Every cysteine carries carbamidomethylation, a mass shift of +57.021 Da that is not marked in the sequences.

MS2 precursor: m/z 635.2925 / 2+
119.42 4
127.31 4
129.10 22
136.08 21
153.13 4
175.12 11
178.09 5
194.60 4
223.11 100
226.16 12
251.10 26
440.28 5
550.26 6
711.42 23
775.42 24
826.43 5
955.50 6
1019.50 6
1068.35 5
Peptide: SYEDPKEVM[Oxidation]R - 90%
Explained intensity: 78%
Cleavages seen: 4 of 9
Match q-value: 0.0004
Taxon: Cupriavidus necator
Assignments: 136.08 [imm Y]; 175.12 [y1]; 223.11 [a2]; 226.16 [PK internal]; 251.10 [b2]; 550.26 [y4]; 711.42 [y6-CH4SO]; 775.42 [y6]; 1019.50 [y8]

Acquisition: Organism: Cupriavidus necator H16. Conditions of this sample: strain: Re2058/pCB113 (derived from H16); material: promoter pull-down eluate from crude protein extract; medium: mineral salts medium with canola oil and urea; treatment: promoter DNA pull-down. Digestion was done with trypsin. Data acquired on Q Exactive HF. Fragment m/z values are singly charged equivalents where a charge could be assigned, and as recorded otherwise.